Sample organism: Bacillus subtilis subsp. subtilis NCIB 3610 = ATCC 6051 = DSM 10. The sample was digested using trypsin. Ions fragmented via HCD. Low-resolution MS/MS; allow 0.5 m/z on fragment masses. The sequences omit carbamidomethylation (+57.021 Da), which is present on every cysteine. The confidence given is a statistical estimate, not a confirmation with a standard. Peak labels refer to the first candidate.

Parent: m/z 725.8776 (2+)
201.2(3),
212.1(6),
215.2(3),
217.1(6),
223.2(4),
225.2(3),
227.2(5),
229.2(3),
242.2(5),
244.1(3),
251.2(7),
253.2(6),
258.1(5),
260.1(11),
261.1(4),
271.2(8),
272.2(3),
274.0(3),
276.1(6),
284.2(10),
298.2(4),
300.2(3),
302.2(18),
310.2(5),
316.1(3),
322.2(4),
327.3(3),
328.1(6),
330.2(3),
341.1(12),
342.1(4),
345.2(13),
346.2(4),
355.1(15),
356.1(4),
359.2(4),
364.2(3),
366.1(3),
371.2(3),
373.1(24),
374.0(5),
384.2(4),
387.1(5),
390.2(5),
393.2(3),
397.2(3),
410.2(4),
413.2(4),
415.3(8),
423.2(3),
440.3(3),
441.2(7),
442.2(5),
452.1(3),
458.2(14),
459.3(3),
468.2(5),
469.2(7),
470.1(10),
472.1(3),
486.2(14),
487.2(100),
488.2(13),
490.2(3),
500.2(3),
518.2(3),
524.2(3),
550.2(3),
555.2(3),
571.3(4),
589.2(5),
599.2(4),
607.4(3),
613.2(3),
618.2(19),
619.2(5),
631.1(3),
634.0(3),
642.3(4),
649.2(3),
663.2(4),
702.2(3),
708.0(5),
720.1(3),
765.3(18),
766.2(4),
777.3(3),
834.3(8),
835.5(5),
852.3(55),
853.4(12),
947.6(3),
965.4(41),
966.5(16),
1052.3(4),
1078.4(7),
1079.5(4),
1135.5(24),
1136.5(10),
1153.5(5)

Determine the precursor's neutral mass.
1449.741 Da, the result of (m/z minus 1.00728) times 2.

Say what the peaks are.
276.1 (y2 +EK), 390.2 (y3 +N), 487.2 (y4 +P), 618.2 (y5 +M), 765.3 (y6 +F), 852.3 (y7 +S), 965.4 (y8 +L), 1078.4 (y9 +L), 1135.5 (y10 +G), 316.1 (b3 +IAM), 373.1 (b4 +G), 486.2 (b5 +L), 599.2 (b6 +L), 470.1 (y4-NH3), 834.3 (y7-H2O), 298.2 (b3-H2O), 355.1 (b4-H2O), 468.2 (b5-H2O), 345.2 (a4), 458.2 (a5), 374.0 (b4 M+1), 488.2 (y4 M+1), 619.2 (y5 M+1), 766.2 (y6 M+1), 853.4 (y7 M+1), 966.5 (y8 M+1), 1079.5 (y9 M+1), 1136.5 (y10 M+1)

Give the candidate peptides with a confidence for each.
IAMGLLSFMPNEK, 0.99

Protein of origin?
Protein RibT (ribT, P17622), residues 12 to 24.

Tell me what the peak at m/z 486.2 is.
The peak at m/z 486.2 is assigned to b5, which represents the first 5 residues (IAMGL), charge 1+.